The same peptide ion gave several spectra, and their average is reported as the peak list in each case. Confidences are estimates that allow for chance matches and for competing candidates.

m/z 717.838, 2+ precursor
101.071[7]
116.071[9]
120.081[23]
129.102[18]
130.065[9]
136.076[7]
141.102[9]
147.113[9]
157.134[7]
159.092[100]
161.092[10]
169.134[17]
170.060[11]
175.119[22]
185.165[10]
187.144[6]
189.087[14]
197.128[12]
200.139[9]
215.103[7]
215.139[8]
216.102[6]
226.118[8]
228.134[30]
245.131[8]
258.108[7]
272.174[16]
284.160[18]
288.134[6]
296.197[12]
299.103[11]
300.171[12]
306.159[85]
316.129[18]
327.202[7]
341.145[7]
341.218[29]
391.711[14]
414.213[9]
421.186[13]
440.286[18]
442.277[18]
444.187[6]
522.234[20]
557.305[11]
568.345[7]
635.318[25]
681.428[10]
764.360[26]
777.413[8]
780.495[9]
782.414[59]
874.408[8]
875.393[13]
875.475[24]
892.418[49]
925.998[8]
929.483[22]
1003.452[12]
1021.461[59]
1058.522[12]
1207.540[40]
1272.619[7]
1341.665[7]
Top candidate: [Carbamyl]-AIWEQELTDMR
Match probability: 0.99
Other contenders: nothing close
Mods: carbamylation on the N-terminus; Formula: C61H95N17O21S; Theoretical neutral mass: 1433.6609 Da; Cleavages seen: 9 of 10; Stretches of unproven order: A1-I2
Assigned peaks: 159.092 imm W, 306.159 y2+, 1021.461 y8+, 892.418 y7+, 1207.540 y9+, 228.134 b2+, 764.360 y6+, 635.318 y5+, 175.119 y1+, 522.234 y4+, 316.129 internal WE, 272.174 internal IW-CO, 421.186 y3+, 875.393 y7-NH3+, 1003.452 y8-H2O+, 197.128 internal LT-H2O, 300.171 internal IW, 414.213 b3+, 200.139 a2+, 874.408 y7-H2O+, 215.139 internal LT, 258.108 internal EQ, 101.071 imm Q, 187.144 internal LT-CO, 444.187 internal WEQ, 288.134 internal WE-CO

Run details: In terms of species, the sample is from Escherichia coli. Precursors were fragmented using HCD.